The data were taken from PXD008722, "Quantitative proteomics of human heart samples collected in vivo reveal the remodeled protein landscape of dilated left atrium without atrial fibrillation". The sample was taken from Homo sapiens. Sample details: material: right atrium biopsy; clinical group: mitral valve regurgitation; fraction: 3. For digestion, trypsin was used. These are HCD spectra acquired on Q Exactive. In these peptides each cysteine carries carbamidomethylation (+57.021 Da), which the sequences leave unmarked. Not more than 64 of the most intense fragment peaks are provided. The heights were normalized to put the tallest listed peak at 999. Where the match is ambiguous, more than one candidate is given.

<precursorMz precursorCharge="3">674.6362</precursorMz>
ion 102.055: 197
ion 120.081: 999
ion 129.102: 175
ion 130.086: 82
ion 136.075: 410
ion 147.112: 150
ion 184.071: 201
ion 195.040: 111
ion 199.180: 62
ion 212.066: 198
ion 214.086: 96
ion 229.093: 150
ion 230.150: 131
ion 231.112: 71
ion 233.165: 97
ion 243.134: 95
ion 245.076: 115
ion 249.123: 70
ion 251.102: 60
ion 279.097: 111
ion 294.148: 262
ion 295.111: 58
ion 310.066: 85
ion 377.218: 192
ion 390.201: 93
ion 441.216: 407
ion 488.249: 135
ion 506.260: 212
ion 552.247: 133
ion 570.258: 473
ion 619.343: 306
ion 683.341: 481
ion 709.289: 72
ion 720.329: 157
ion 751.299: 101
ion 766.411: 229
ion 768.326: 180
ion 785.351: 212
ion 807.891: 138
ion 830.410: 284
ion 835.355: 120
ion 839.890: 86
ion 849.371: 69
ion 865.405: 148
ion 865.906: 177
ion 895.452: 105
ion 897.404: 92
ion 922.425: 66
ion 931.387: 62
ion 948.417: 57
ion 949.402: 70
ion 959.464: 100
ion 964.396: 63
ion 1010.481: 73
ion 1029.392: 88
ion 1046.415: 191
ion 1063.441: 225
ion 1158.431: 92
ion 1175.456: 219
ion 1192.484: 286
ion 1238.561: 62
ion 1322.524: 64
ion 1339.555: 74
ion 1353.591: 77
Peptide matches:
* NNDGRIDYDEFLEFM[Oxidation]K, 99%
Formula: C88H128N22O31S | Theoretical neutral mass: 2020.8837 Da | Mass error: +1.5 ppm | Share of listed intensity explained: 80% | Precursor neutral mass: 2020.887 Da | Stretches of unproven order: G4-D7
Fragment ions:
147.112 → y1
294.148 → y2
441.216 → y3
570.258 → y4
683.341 → y5
830.410 → y6
839.890 → y13 2+
897.404 → y14 2+
229.093 → b2
785.351 → b7
948.417 → b8
1063.441 → b9
1192.484 → b10
1339.555 → b11
129.102 → y1-H2O
130.086 → y1-NH3
230.150 → y2-CH4SO
377.218 → y3-CH4SO
506.260 → y4-CH4SO
552.247 → y4-H2O
619.343 → y5-CH4SO
766.411 → y6-CH4SO
895.452 → y7-CH4SO
1010.481 → y8-CH4SO
807.891 → y13-CH4SO 2+
865.405 → y14-CH4SO 2+
212.066 → b2-NH3
768.326 → b7-NH3
931.387 → b8-NH3
1046.415 → b9-NH3
1175.456 → b10-NH3
1322.524 → b11-NH3
243.134 → LE internal
245.076 → DE internal
251.102 → DY-CO internal
279.097 → DY internal
295.111 → FM[Oxidation] internal
390.201 → EFL internal
102.055 → Imm-E
120.081 → Imm-F
136.075 → Imm-Y
865.906 → y14-CH4SO 2+ M+1